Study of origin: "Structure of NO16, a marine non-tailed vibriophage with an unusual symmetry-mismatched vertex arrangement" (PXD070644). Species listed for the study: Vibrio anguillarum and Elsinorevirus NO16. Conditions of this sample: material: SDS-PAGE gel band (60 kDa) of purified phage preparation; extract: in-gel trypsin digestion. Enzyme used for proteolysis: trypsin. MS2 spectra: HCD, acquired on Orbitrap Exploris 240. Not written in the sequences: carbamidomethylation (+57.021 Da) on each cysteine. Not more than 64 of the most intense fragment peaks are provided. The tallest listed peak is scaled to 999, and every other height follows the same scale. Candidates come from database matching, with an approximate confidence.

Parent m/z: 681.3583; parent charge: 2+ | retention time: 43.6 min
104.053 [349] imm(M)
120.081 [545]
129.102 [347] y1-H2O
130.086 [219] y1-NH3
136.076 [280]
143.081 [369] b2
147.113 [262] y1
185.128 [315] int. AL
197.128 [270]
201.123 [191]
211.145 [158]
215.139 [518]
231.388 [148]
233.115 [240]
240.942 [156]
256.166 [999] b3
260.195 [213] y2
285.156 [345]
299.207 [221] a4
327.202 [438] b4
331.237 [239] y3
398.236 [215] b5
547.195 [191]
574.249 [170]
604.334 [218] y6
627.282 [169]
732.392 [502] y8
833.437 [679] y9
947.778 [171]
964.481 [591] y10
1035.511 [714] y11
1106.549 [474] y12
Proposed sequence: AALAAMTGASDAAIK
Estimated confidence: 0.99
Alternative assignments: none found
Calculated monoisotopic mass: 1360.7021 Da; Mass error: -0.0 ppm; Matched intensity: 67%; Bonds covered: 10 of 14; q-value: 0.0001; Observed mass: 1360.702 Da; Stretches of unproven order: G8-A9, S10-A12